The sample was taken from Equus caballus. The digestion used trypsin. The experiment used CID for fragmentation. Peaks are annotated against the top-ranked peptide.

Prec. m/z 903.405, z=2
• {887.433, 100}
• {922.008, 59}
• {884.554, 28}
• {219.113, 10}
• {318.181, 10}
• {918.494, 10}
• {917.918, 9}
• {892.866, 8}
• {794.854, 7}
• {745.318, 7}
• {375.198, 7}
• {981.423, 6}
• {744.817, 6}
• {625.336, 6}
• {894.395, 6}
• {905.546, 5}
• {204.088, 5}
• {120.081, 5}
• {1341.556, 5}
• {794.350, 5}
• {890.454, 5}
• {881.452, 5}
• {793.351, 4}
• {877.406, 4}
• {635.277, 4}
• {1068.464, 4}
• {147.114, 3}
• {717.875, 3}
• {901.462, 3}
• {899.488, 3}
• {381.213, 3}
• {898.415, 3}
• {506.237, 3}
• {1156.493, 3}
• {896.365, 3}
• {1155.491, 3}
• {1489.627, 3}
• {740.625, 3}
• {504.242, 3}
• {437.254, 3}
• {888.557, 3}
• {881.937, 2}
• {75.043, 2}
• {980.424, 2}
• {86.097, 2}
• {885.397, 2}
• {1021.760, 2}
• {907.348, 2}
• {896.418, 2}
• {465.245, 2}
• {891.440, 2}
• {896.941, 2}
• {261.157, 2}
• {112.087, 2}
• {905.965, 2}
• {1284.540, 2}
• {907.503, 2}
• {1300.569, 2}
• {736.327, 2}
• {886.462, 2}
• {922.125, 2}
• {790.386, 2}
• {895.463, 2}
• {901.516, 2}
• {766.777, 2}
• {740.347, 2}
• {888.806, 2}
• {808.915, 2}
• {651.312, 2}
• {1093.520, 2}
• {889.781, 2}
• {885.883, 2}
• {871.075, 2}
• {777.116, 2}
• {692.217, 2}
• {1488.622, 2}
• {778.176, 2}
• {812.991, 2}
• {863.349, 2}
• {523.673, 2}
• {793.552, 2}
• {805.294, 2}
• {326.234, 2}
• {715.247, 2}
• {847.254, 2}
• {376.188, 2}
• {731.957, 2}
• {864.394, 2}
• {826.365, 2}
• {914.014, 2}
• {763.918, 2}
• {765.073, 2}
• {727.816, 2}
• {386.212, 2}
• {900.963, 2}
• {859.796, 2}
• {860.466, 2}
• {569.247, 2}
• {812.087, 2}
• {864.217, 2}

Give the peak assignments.
m/z 147.114: y(1)
m/z 261.157: y(2)
m/z 375.198: y(3)
m/z 506.237: y(4)
m/z 635.277: y(5)
m/z 736.327: y(6)
m/z 793.351: y(7)
m/z 894.395: y(8)
m/z 981.423: y(9)
m/z 1068.464: y(10)
m/z 1155.491: y(11)
m/z 1284.540: y(12)
m/z 1341.556: y(13)
m/z 1488.622: y(14)
m/z 744.817: y(14)++
m/z 794.350: y(15)++
m/z 219.113: b(2)
m/z 318.181: b(3)
m/z 465.245: b(4)
m/z 651.312: b(6)
m/z 1300.569: b(13)
m/z 569.247: y(11)-H2O++
m/z 437.254: a(4)
m/z 120.081: imm(F)
m/z 745.318: y(14)++ M+1
m/z 794.854: y(15)++ M+1
m/z 1156.493: y(11) M+1
m/z 1489.627: y(14) M+1

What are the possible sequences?
1. FAVFGESSSTGTEMNNK	99%

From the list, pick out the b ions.
b2, b3, b4, b6 and b13.

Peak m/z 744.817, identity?
Identity of m/z 744.817: y(14)++ - the last 14 residues (FGESSSTGTEMNNK), charge 2+.

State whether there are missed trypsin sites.
Count: 0.